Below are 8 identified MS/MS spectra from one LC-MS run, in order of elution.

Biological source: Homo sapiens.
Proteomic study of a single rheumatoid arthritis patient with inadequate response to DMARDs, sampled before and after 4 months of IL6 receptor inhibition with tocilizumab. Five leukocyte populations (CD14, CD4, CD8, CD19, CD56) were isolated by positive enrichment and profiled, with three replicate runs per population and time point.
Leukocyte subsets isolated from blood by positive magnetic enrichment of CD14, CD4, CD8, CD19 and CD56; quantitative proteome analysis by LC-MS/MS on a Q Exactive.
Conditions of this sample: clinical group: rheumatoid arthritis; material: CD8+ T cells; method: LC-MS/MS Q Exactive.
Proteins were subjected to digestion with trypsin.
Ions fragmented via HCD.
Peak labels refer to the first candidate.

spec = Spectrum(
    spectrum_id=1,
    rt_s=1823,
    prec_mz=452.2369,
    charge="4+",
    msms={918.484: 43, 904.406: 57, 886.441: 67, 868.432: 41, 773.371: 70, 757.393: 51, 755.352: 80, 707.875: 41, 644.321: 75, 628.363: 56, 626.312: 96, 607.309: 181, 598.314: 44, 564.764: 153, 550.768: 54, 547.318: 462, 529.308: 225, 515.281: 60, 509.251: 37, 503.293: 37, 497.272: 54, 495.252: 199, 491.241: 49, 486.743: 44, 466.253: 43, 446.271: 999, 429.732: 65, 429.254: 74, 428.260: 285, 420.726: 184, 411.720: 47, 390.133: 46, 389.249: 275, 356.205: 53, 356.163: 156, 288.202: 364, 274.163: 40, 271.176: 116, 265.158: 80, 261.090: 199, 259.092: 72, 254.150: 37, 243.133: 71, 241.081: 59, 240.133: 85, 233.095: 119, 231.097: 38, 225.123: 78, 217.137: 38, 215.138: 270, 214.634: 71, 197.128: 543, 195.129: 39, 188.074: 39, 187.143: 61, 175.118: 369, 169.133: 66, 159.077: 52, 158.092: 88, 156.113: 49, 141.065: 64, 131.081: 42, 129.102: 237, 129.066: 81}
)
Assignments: [(131.08, "int TG-28"), (141.07, "int TG-18"), (158.09, "y1-17"), (159.08, "int TG"), (175.12, "y1"), (195.13, "y3(2+)"), (214.63, "y4-18(2+)"), (215.14, "a2"), (225.12, "b2-18"), (231.10, "int EE-28"), (233.10, "int ME-28"), (241.08, "int EE-18"), (243.13, "b2"), (259.09, "int EE"), (261.09, "int ME"), (265.16, "y5-18(2+)"), (271.18, "y2-17"), (274.16, "y5(2+)"), (288.20, "y2"), (356.16, "b3-18"), (389.25, "y3"), (390.13, "int MEE"), (428.26, "y4-18"), (446.27, "y4"), (509.25, "b8(2+)"), (515.28, "y9-17(2+)"), (529.31, "y5-18"), (547.32, "y5"), (564.76, "b9-18(2+)"), (707.88, "y12-18(2+)"), (918.48, "y8")]
First choice: ELMEEKKEEITGTLR - 99%
Formula: C76H132N20O28S
Theoretical neutral mass: 1804.9241 Da
Error: -3.1 ppm
Stretches of unproven order: E1-L2, M3-K7, E9-I10

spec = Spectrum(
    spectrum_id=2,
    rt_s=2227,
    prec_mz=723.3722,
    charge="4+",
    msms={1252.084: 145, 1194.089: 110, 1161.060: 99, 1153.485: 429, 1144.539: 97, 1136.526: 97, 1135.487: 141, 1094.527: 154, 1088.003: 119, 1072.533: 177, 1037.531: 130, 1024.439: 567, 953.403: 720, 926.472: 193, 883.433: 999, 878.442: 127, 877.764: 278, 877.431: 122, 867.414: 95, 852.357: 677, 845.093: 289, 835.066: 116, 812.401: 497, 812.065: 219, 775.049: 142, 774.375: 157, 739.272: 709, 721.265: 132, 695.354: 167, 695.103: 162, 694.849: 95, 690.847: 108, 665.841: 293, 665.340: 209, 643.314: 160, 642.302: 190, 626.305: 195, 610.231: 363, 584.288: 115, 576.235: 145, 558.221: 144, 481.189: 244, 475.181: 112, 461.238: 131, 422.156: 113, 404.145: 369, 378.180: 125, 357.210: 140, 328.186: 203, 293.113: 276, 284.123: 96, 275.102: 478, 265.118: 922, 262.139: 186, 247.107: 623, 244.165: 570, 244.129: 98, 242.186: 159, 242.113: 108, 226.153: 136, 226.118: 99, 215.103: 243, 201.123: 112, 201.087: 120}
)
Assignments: [(242.19, "b2"), (244.13, "y2-18"), (262.14, "y2"), (357.21, "b3"), (461.24, "y4"), (584.29, "y14(3+)"), (694.85, "y23(4+)"), (695.10, "y23(4+)+i"), (695.35, "y23(4+)+2i"), (774.38, "y19(3+)"), (812.07, "y20(3+)"), (812.40, "y20(3+)+i"), (845.09, "y21(3+)"), (867.41, "y7"), (883.43, "y22(3+)"), (1161.06, "y19(2+)")]
First choice: LKDVLLQVDDERRNAEQYKDQADK with an M+1 precursor - 90%
Formula: C122H201N37O44
Theoretical neutral mass: 2888.4628 Da
Stretches of unproven order: L6-D10, E11-Q17, Y18-D20, Q21-A22, D23-K24

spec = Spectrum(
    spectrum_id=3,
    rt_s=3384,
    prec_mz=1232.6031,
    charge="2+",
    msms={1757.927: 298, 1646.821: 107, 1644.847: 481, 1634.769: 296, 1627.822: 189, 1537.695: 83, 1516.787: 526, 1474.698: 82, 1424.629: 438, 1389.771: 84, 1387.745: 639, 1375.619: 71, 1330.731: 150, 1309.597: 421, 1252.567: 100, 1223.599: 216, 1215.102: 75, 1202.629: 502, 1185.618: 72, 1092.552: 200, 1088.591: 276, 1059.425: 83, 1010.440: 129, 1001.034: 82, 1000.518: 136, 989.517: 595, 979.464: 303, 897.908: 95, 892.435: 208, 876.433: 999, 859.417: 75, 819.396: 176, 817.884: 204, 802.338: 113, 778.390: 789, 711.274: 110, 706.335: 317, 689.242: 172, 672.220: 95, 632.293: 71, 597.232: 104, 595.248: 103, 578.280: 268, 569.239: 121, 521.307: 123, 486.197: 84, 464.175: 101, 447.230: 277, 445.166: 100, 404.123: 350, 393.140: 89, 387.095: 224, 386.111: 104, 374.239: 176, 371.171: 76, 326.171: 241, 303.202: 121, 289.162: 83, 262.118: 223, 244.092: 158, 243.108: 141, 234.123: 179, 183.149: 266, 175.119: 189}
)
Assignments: [(175.12, "y1"), (234.12, "a2"), (243.11, "int NQ"), (262.12, "b2"), (289.16, "y2"), (445.17, "int SDNQ"), (447.23, "y4"), (464.18, "b4"), (706.34, "y6"), (802.34, "b7-17"), (876.43, "y8"), (989.52, "y9"), (1000.52, "y18(2+)"), (1088.59, "y10"), (1092.55, "y20-18(2+)"), (1202.63, "y11"), (1223.60, "precursor-17(2+)"), (1330.73, "y12"), (1375.62, "b12"), (1387.75, "y13"), (1474.70, "b13"), (1516.79, "y14"), (1627.82, "y15-17"), (1644.85, "y15"), (1757.93, "y16")]
First choice: NFSDNQLQEGKNVIGLQMGTNR with an M+1 precursor - 90%
Formula: C102H167N33O36S
Theoretical neutral mass: 2462.1972 Da
Stretches of unproven order: N1-F2, S3-D4, N5-Q6, G15-L16, Q17-M18, G19-T20

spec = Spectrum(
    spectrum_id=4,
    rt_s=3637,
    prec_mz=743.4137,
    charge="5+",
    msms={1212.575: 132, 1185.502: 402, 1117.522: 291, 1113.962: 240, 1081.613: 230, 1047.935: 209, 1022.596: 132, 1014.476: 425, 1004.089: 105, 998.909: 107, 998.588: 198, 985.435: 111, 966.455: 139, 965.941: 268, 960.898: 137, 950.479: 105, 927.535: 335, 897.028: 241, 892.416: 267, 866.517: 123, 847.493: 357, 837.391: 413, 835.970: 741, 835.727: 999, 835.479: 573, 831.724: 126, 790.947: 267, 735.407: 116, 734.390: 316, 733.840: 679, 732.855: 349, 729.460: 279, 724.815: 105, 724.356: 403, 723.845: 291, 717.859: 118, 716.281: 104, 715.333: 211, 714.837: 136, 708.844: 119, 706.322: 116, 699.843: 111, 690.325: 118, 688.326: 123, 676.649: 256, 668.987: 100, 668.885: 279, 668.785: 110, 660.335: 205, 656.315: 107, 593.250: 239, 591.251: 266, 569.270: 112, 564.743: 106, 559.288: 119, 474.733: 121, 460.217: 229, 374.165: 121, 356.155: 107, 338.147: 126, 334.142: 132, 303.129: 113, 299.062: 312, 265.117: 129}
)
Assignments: [(303.13, "b4"), (356.16, "b5-18"), (374.17, "b5"), (668.89, "y13(2+)"), (729.46, "y7"), (790.95, "y15(2+)"), (847.49, "y16(2+)"), (866.52, "y8"), (897.03, "y17(2+)"), (927.54, "y26(3+)"), (1004.09, "y19(2+)"), (1022.60, "y10")]
First choice: STGGAPTFNVTVTKTDKTLVLLMGKEGVHGGLINKK with an M+1 precursor - 85%
Formula: C164H279N45O50S
Theoretical neutral mass: 3711.0393 Da
Stretches of unproven order: S1-G4, P6-V10, T11-K17, T18-L19, L22-M23, G24-E26, G27-V28, G30-K36

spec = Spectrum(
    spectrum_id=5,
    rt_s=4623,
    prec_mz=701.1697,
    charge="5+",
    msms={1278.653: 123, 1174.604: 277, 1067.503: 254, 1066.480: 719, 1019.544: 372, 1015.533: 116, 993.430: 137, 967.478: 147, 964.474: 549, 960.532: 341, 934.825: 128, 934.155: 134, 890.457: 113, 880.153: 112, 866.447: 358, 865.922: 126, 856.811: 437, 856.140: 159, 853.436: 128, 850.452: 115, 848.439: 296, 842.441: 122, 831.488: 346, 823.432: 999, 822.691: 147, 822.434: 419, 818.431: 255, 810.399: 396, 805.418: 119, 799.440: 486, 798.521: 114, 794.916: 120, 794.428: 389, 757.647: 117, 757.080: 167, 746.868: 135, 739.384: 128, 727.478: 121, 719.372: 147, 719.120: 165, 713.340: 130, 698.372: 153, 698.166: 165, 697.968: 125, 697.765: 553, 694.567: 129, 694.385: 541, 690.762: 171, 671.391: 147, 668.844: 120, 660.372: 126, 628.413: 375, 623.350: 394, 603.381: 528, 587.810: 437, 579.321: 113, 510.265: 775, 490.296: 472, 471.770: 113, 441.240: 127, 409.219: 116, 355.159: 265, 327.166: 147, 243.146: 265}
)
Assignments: [(471.77, "y8-18(2+)"), (490.30, "y4"), (603.38, "y5"), (697.77, "precursor-17(5+)"), (697.97, "precursor-17(5+)+i"), (698.17, "precursor-17(5+)+2i"), (698.37, "precursor-17(5+)+3i"), (799.44, "y19(3+)"), (810.40, "b20(3+)"), (831.49, "y7"), (856.14, "y21(3+)"), (960.53, "y8"), (993.43, "b9"), (1015.53, "y25(3+)")]
First choice: SQNKEDYAGLKEEFRKEFTKLEEVLTNKK - 90%
Formula: C155H249N41O51
Theoretical neutral mass: 3500.8151 Da
Error: -0.9 ppm
Stretches of unproven order: S1-K4, E5-A8, K11-K20, E23-V24, T26-K29

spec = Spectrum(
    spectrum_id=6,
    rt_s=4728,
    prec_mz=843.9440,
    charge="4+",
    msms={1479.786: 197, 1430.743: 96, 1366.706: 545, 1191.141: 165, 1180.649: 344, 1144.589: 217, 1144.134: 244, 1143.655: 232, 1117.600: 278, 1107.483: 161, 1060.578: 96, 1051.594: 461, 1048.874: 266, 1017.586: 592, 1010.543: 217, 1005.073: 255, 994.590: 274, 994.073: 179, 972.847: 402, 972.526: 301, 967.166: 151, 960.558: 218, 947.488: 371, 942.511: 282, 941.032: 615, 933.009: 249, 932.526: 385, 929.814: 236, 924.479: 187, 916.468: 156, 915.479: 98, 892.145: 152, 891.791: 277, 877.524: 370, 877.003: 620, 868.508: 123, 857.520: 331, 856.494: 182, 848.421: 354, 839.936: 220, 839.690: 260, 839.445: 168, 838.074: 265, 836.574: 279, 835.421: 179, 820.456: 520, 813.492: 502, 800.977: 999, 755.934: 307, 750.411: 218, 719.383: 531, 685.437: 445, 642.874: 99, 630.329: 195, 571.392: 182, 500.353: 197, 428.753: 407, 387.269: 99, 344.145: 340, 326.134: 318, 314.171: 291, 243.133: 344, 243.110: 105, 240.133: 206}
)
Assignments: [(326.13, "b3-18"), (344.15, "b3"), (428.75, "y7(2+)"), (630.33, "y5"), (755.93, "y13(2+)"), (820.46, "y14(2+)"), (839.45, "precursor-17(4+)"), (839.69, "precursor-17(4+)+i"), (839.94, "precursor-17(4+)+2i"), (856.49, "y7"), (877.00, "y15(2+)"), (929.81, "y23(3+)"), (932.53, "y16-17(2+)"), (941.03, "y16(2+)"), (972.53, "y24(3+)"), (1005.07, "y17(2+)"), (1060.58, "y18-17(2+)"), (1107.48, "b9")]
First choice: EVDLKDYEDQQKQLEQVIAKDLLPSRDR with an M+1 precursor - 85%
Formula: C145H239N41O51
Theoretical neutral mass: 3370.7369 Da
Stretches of unproven order: E1-D3, D6-D9, Q16-D21, P24-R28

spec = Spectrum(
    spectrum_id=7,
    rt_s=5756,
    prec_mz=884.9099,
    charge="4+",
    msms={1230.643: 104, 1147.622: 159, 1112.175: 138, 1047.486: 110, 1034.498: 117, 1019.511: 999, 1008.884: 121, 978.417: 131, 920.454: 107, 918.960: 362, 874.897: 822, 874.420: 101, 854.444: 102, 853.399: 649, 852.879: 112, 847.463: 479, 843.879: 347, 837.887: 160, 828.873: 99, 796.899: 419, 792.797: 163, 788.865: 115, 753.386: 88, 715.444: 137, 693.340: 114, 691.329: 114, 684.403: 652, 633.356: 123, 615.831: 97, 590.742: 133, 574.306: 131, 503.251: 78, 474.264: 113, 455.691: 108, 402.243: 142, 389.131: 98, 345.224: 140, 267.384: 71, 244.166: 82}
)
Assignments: [(345.22, "y3"), (389.13, "int EGSD"), (474.26, "y4"), (503.25, "int YPLE"), (574.31, "y10(2+)"), (684.40, "y6"), (753.39, "y14(2+)"), (796.90, "y15(2+)"), (847.46, "y7"), (918.96, "y17(2+)"), (1019.51, "y9"), (1147.62, "y10")]
First choice: [+42.0106]-AEGSDVANAVLDGADC[+57.0215]IMLSGETAKGDYPLEAVR - 90%
Formula: C148H238N40O56S2
Theoretical neutral mass: 3535.6447 Da
Error: -9.7 ppm
Stretches of unproven order: A1-I17, M18-L19, G21-A24, G26-D27, P29-L30, A32-R34

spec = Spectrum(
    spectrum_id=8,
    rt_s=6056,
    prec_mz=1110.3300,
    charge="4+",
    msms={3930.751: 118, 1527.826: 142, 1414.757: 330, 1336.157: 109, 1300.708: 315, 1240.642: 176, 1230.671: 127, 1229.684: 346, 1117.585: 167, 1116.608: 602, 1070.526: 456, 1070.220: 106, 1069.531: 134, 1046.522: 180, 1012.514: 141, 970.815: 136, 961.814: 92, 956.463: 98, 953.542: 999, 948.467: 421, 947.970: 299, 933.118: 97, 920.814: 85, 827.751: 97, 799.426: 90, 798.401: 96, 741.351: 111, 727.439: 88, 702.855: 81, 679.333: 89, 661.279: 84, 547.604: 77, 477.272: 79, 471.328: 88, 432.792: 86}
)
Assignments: [(471.33, "y4"), (477.27, "y9(2+)"), (727.44, "y7"), (741.35, "b13(2+)"), (798.40, "b14(2+)"), (933.12, "b24(3+)"), (947.97, "b16(2+)"), (948.47, "b16(2+)+i"), (953.54, "y9"), (970.82, "b25(3+)"), (1046.52, "b27(3+)"), (1069.53, "b18(2+)"), (1070.22, "b28(3+)"), (1116.61, "y10"), (1229.68, "y11"), (1300.71, "y12"), (1414.76, "y13"), (1527.83, "y14")]
First choice: DVGRPQPGRENFQNWLKDGTVLC[+57.0215]ELINALYPEGQAPVKK with an M+1 precursor - 85%
Formula: C197H310N56O59S
Theoretical neutral mass: 4436.2699 Da
Stretches of unproven order: D1-Q13, W15-L16, K17-D18, G19-E24, P31-E32, G33-A35, P36-K39